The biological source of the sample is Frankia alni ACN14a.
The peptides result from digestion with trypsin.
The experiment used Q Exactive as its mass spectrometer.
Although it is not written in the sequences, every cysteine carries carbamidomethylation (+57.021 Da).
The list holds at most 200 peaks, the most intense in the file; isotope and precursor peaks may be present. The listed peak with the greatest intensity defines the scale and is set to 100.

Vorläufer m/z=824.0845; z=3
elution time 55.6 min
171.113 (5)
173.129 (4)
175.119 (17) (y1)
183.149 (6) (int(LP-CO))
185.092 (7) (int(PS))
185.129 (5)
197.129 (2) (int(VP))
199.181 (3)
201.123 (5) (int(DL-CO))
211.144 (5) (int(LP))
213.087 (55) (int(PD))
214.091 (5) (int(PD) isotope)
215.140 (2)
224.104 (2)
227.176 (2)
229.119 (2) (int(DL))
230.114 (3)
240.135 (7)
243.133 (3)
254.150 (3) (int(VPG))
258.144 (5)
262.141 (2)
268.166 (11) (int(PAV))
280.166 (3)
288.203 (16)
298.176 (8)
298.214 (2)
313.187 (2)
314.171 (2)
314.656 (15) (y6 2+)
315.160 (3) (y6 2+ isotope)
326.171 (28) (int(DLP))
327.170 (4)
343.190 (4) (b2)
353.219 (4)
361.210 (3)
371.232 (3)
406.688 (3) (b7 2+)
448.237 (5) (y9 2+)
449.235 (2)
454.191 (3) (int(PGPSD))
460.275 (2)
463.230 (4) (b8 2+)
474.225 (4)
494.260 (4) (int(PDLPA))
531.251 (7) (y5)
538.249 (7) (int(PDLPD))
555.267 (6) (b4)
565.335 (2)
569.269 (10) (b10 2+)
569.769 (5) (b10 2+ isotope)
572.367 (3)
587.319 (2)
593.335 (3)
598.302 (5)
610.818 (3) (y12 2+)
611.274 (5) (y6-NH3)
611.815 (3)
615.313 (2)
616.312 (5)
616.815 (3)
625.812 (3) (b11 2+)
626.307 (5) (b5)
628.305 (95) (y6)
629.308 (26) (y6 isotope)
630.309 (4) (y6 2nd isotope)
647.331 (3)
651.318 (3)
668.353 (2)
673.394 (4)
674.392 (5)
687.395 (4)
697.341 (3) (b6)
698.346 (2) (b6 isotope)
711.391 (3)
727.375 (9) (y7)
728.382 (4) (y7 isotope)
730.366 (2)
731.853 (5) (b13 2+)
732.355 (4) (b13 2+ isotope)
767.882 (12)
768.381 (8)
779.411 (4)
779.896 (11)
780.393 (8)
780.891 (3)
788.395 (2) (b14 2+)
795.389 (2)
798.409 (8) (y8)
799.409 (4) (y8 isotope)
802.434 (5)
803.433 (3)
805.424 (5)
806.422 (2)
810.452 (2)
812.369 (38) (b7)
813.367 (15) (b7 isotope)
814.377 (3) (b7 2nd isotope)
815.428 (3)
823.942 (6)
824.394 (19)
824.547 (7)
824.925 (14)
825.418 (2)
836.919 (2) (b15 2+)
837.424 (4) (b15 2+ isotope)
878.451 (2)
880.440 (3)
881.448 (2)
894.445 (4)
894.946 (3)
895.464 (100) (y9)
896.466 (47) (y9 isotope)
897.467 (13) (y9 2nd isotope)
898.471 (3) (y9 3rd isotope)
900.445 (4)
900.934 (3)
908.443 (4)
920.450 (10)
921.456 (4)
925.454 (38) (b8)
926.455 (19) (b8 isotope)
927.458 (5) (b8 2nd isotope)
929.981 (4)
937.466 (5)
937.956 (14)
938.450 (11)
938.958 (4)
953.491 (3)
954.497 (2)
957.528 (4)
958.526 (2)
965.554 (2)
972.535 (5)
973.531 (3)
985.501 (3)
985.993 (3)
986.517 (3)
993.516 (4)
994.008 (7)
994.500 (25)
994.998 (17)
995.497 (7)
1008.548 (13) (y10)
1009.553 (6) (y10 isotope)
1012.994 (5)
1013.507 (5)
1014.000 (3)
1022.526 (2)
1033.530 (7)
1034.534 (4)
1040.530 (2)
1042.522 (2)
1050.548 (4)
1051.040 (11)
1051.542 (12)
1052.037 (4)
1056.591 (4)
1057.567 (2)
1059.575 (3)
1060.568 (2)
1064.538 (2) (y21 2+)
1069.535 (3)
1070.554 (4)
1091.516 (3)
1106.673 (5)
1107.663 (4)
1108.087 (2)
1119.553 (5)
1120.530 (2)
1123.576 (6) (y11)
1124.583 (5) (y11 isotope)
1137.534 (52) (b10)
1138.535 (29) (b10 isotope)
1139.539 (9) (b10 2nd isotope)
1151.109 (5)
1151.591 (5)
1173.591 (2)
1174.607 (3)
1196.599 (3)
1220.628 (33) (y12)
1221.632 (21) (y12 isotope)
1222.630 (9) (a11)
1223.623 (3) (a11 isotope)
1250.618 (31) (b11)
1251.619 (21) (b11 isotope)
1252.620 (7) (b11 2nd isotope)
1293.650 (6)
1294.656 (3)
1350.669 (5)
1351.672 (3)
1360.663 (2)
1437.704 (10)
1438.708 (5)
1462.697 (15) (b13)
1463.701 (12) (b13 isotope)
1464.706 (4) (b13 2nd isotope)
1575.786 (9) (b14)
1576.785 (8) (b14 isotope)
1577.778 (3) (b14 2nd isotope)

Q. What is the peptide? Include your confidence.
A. {"WRPDAADLPDLPDLPAVPGPSDR": "almost certain"}
Looks chimeric with: VASLIISNDVLNNFPADDLQRR [z=3] - b2 = 171.11, b3 = 258.14, b4 = 371.23, y4 = 572.37, y5 = 687.40